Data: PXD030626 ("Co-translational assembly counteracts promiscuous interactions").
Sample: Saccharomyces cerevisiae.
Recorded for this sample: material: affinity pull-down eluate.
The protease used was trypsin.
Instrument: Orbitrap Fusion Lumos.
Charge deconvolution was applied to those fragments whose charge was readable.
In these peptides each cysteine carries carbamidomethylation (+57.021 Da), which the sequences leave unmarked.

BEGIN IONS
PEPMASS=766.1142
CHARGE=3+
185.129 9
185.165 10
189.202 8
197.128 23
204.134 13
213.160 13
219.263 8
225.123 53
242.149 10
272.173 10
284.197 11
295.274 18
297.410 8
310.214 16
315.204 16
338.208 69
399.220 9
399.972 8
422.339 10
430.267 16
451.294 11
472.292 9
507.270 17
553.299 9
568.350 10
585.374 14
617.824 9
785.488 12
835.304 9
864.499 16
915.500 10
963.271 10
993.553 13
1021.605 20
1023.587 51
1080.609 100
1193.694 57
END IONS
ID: LVAPELYAAAISALQSLLTVPR
Match probability: 0.90
Alternative assignments: none
Elemental formula: C106H178N26O30 | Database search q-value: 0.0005 | Source protein: Coatomer subunit gamma (SEC21, P32074) | Location: 297-318 | Species: Saccharomyces cerevisiae | Precursor neutral mass: 2295.321 Da
Annotation: a2 at 185.17 | b2 at 213.16 | y2 at 272.17 | b3 at 284.20 | y4 at 472.29 | y5-17 at 568.35 | y5 at 585.37 | y7 at 785.49